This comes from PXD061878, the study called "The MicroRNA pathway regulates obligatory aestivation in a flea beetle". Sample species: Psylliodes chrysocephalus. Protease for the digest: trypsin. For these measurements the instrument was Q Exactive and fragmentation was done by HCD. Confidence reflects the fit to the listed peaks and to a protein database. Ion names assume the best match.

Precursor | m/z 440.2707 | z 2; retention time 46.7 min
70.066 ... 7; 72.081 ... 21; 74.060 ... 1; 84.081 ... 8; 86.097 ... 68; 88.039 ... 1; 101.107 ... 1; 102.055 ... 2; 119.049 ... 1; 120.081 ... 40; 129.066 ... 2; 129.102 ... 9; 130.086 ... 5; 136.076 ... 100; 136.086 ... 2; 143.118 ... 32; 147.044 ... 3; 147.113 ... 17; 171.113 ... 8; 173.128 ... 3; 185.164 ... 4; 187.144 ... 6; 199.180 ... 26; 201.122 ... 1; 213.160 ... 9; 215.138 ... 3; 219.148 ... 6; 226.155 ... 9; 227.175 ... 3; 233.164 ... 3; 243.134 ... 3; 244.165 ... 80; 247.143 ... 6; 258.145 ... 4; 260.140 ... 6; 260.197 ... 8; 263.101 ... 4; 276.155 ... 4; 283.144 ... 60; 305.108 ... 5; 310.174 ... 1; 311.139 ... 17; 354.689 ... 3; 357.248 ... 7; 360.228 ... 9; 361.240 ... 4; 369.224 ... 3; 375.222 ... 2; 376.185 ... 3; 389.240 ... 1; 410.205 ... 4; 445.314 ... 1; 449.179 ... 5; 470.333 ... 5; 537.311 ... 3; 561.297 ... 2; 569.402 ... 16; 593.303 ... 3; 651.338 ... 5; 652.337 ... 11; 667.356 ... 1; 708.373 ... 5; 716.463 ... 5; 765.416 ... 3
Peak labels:
* 136.076 = Imm-Y
* 244.165 = y2
* 86.097 = Imm-L/I
* 283.144 = a2
* 120.081 = Imm-F
* 199.180 = int LI-CO
* 72.081 = Imm-V
* 147.113 = y1
* 311.139 = b2
* 569.402 = y5
* 226.155 = y2-H2O
* 360.228 = int FVL
* 129.102 = y1-H2O
* 213.160 = int VL
* 84.081 = Imm-K-NH3
* 70.066 = Imm-P
* 357.248 = y3
* 219.148 = int FV-CO
* 247.143 = int FV
* 130.086 = y1-NH3
* 470.333 = y4
* 716.463 = y6
* 410.205 = b3
* 185.164 = int VL-CO
* 227.175 = int LI
* 101.107 = Imm-K
Top candidate: YFVLIPK, probability 99%
Calculated monoisotopic mass: 878.5266 Da | Error: +0.3 ppm | Share of listed intensity explained: 78% | Cleavages seen: 6 of 6 | Source protein: Ku domain-containing protein (PSYICH_LOCUS2976, A0A9P0G8Q2) | Species: Psylliodes chrysocephalus